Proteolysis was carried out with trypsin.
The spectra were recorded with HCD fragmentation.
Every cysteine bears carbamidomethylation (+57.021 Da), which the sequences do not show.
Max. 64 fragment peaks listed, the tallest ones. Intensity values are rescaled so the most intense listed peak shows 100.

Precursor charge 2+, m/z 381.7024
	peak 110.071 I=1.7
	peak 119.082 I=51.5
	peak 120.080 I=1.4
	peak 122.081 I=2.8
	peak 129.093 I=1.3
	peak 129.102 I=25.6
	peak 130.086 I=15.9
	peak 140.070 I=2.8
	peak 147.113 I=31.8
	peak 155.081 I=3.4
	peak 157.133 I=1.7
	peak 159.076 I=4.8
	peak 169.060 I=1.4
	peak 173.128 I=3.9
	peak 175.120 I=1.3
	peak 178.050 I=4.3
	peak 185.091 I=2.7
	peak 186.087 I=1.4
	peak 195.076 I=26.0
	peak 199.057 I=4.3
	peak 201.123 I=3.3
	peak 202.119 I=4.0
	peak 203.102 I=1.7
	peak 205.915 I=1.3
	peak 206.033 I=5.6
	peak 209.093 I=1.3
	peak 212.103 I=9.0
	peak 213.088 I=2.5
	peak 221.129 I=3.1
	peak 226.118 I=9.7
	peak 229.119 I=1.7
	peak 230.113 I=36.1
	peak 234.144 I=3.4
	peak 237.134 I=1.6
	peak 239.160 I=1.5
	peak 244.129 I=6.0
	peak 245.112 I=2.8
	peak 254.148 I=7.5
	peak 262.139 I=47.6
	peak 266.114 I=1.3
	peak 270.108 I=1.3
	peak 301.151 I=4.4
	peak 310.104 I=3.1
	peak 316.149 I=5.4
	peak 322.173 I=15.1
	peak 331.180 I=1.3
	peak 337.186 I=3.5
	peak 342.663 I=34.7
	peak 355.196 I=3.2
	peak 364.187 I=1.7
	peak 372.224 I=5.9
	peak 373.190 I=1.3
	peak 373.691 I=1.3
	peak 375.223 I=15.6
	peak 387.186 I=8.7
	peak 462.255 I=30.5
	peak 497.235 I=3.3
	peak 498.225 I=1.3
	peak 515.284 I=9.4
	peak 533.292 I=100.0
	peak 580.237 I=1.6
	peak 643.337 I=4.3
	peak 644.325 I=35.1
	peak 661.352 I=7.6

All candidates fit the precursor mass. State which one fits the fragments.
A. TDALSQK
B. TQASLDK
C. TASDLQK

B (TQASLDK).

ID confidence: confident, 99%
Annotation:
533.292 → y5
262.139 → y2
230.113 → b2
644.325 → y6-17
147.113 → y1
462.255 → y4
129.102 → y1-18
130.086 → y1-17
375.223 → y3
322.173 → y6-18^2+
515.284 → y5-18
212.103 → b2-18
387.186 → ASLD internal
661.352 → y6
244.129 → y2-18
316.149 → SLD internal
159.076 → AS internal
301.151 → b3
643.337 → y6-18
202.119 → a2
173.128 → SL-28 internal
201.123 → SL internal
245.112 → y2-17
213.088 → b2-17
229.119 → LD internal
331.180 → y6^2+
373.190 → precursor-17^2+